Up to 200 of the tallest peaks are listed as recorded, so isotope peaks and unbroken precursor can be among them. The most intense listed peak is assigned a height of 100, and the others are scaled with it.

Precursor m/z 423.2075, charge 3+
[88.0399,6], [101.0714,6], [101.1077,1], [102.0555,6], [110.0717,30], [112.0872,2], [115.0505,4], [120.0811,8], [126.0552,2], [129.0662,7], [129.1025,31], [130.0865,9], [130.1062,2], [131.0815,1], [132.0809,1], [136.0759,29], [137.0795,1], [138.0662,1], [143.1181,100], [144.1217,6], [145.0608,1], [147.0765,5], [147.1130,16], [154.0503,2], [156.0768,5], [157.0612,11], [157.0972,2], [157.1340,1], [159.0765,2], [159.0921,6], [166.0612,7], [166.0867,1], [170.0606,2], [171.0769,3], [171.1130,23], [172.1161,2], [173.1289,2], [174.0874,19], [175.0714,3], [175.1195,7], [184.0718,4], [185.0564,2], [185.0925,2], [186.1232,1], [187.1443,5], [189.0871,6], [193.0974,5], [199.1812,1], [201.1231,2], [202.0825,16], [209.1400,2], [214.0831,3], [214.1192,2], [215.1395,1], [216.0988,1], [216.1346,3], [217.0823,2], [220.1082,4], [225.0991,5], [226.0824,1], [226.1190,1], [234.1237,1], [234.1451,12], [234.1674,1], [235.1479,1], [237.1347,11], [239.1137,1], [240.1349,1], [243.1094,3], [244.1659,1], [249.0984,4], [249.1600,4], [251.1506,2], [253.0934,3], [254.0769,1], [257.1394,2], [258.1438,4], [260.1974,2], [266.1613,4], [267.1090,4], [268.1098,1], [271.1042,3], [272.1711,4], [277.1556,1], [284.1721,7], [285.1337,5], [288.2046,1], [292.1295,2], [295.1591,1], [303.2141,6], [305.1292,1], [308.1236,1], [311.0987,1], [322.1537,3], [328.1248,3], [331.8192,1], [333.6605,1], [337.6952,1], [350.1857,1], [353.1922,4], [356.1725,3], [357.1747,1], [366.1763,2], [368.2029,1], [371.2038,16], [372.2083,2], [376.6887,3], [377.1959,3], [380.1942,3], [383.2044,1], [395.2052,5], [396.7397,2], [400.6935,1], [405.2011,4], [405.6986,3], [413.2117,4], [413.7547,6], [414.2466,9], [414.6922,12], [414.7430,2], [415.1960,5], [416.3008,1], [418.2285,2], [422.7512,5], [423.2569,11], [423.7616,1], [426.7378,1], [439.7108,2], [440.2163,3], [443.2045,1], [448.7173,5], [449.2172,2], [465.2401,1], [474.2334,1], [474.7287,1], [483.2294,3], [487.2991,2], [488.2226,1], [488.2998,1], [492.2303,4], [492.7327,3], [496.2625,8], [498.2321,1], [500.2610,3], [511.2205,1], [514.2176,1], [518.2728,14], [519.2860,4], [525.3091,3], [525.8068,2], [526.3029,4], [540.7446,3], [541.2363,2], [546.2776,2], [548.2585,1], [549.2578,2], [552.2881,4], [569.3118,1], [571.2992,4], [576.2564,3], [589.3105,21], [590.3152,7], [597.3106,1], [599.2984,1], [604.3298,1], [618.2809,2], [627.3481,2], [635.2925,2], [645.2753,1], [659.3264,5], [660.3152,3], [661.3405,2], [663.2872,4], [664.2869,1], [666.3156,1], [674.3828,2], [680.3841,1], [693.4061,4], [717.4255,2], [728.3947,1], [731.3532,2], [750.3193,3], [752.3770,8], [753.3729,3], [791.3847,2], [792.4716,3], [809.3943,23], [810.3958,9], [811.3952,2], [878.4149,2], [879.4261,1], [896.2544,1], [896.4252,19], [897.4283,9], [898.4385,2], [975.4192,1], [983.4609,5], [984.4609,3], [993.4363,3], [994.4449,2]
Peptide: AVNSSGYAFHSK
Match confidence: confident
Formula: C56H82N16O18; Calculated mass: 1266.5993 Da; Observed mass: 1266.601 Da
Peak annotations: 101.1077 = imm(K), 110.0717 = imm(H), 120.0811 = imm(F), 129.1025 = y1-H2O, 130.0865 = y1-NH3, 130.1062 = y1-H2O isotope, 136.0759 = imm(Y), 137.0795 = imm(Y) isotope, 143.1181 = a2, 144.1217 = a2 isotope, 145.0608 = int. SG, 147.0765 = int. SS-CO, 147.1130 = y1, 157.0612 = int. SS-H2O, 171.1130 = b2, 172.1161 = b2 isotope, 174.0874 = int. NS-CO, 175.0714 = int. SS, 184.0718 = int. NS-H2O, 186.1232 = int. VN-CO, 202.0825 = int. NS, 214.1192 = int. VN, 216.1346 = y2-H2O, 225.0991 = int. HS, 234.1451 = y2, 235.1479 = y2 isotope, 257.1394 = int. FH-CO, 285.1337 = int. FH, 292.1295 = int. GYA, 295.1591 = y5++, 308.1236 = int. SGY, 353.1922 = y3-H2O, 356.1725 = int. AFH, 357.1747 = int. AFH isotope, 371.2038 = y3, 372.2083 = y3 isotope, 376.6887 = y6++, 405.2011 = y7++, 405.6986 = y7++ isotope, 439.7108 = y8-H2O++, 443.2045 = int. AFHS, 448.7173 = y8++, 449.2172 = y8++ isotope, 483.2294 = y9-H2O++, 492.2303 = y9++, 492.7327 = y9++ isotope, 498.2321 = b6-H2O, 500.2610 = y4-H2O, 518.2728 = y4, 540.7446 = y10-NH3++, 549.2578 = y10++, 571.2992 = y5-H2O, 589.3105 = y5, 590.3152 = y5 isotope, 752.3770 = y6, 791.3847 = y7-H2O, 809.3943 = y7, 810.3958 = y7 isotope, 811.3952 = y7 2nd isotope, 878.4149 = y8-H2O, 879.4261 = y8-H2O isotope, 896.4252 = y8, 897.4283 = y8 isotope, 898.4385 = y8 2nd isotope, 983.4609 = y9, 984.4609 = y9 isotope

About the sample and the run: The sample derives from Drosophila melanogaster. Conditions of this sample: material: third instar larvae; genotype: mef2-Gal4 > UAS-Nep4A::roGFP (muscle overexpression of GFP-tagged Nep4); treatment: bait: Nep4A::roGFP; extract: anti-GFP pull-down, on-bead tryptic digest. The proteins underwent trypsin digestion. Mass spectrometer: Q Exactive.